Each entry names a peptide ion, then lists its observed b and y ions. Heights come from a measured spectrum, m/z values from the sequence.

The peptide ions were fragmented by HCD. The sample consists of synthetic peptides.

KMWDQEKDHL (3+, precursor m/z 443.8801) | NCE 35
132.102 (50%) "y1",
256.645 (4%) "y4++",
260.143 (17%) "b2",
269.161 (78%) "y2",
384.188 (55%) "y3",
442.709 (21%) "y7++",
446.222 (13%) "b3",
512.283 (49%) "y4",
531.240 (6%) "b8++",
535.749 (45%) "y8++",
561.249 (40%) "b4",
599.769 (11%) "b9++",
601.269 (40%) "y9++",
641.325 (32%) "y5",
689.308 (8%) "b5",
769.384 (24%) "y6",
884.411 (100%) "y7",
1070.490 (24%) "y8"

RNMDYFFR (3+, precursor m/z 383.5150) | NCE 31
175.119 (84%) "y1",
271.151 (48%) "b2",
322.187 (75%) "y2",
402.192 (32%) "b3",
469.256 (65%) "y3",
517.219 (100%) "b4",
632.319 (32%) "y4",
680.282 (12%) "b5",
747.346 (8%) "y5"

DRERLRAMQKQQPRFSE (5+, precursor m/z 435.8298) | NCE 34
148.060 (100%) "y1",
235.092 (11%) "y2",
272.135 (2%) "b2",
276.160 (14%) "b6+++",
279.143 (6%) "b4++",
299.839 (2%) "b7+++",
318.161 (6%) "y5++",
343.519 (4%) "b8+++",
386.205 (53%) "b9+++",
413.736 (4%) "b6++",
428.903 (68%) "b10+++",
449.254 (50%) "b7++",
471.590 (62%) "b11+++",
514.276 (19%) "b12+++",
514.775 (8%) "b8++",
538.262 (8%) "y4",
546.627 (6%) "b13+++",
578.804 (16%) "b9++",
635.315 (64%) "y5",
642.851 (5%) "b10++",
763.373 (4%) "y6"

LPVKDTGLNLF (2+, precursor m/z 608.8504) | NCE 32
166.086 (25%) "y1",
211.144 (13%) "b2",
279.170 (25%) "y2",
310.213 (6%) "b3",
356.205 (2%) "b7++",
393.213 (1%) "y3",
412.747 (3%) "b8++",
438.307 (4%) "b4",
469.769 (34%) "b9++",
526.311 (7%) "b10++",
552.308 (7%) "y10++",
553.334 (6%) "b5",
654.382 (5%) "b6",
664.366 (1%) "y6",
711.404 (20%) "b7",
824.488 (39%) "b8",
907.488 (7%) "y8",
938.531 (100%) "b9",
1006.557 (7%) "y9",
1051.615 (9%) "b10",
1103.609 (8%) "y10"

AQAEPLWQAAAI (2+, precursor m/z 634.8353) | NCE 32
132.102 (89%) "y1",
200.103 (100%) "b2",
203.139 (83%) "y2",
271.140 (73%) "b3",
400.183 (68%) "b4",
473.272 (24%) "y5",
610.320 (58%) "b6",
796.399 (88%) "b7",
924.457 (24%) "b8",
995.495 (28%) "b9"

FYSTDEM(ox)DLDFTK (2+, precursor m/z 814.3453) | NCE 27
147.113 (13%) "y1",
248.160 (24%) "y2",
311.139 (99%) "b2",
395.229 (30%) "y3",
398.171 (27%) "b3",
443.205 (1%) "y7++",
499.219 (1%) "b4",
507.726 (1%) "y8++",
510.256 (31%) "y4",
565.240 (4%) "y9++",
614.246 (5%) "b5",
615.763 (8%) "y10++",
623.340 (16%) "y5",
659.279 (13%) "y11++",
738.367 (17%) "y6",
740.811 (11%) "y12++",
743.288 (1%) "b6",
885.402 (16%) "y7",
890.324 (1%) "b7",
1005.351 (2%) "b8",
1014.445 (20%) "y8",
1118.435 (1%) "b9",
1129.472 (33%) "y9",
1230.519 (30%) "y10",
1233.462 (2%) "b10",
1317.552 (100%) "y11",
1380.530 (1%) "b11",
1480.615 (5%) "y12"